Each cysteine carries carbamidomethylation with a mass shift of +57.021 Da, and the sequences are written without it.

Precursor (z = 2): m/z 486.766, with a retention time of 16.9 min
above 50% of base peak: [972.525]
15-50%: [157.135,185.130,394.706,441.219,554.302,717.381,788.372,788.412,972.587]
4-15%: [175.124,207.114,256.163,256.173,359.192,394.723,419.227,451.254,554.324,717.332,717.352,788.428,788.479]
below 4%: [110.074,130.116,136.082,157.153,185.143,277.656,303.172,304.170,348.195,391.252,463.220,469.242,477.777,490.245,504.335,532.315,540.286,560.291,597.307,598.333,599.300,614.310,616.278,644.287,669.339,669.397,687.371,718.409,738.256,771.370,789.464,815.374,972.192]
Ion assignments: {"y3+": 441.219, "y4+": 554.302, "y4++": 277.656, "y5+": 717.381, "y5++": 359.192, "y6+": 788.412, "y6++": 394.706, "y7++": 451.254, "b2+": 185.130, "b3+": 256.163, "b4+": 419.227, "b5+": 532.315, "y6-NH3+": 771.370, "a2+": 157.135, "parent+": 972.525, "int(LAY)": 348.195, "immonium H": 110.074}
Candidate: ALAYLHER
Probability correct: 0.98
Alternatives: none close
Formula: C44H69N13O12
Calculated monoisotopic mass: 971.5189 Da
Matched intensity: 62%
Bonds covered: 5 of 7
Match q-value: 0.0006
Precursor neutral mass: 971.517 Da

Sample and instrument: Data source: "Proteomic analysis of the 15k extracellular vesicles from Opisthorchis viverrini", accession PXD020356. Organism: Opisthorchis viverrini. Conditions of this sample: material: extracellular vesicles pelleting at 15,000 g (microvesicles); extract: EV cargo (luminal) proteins. The proteins were cleaved with trypsin. Mass spectrometer: TripleTOF 6600.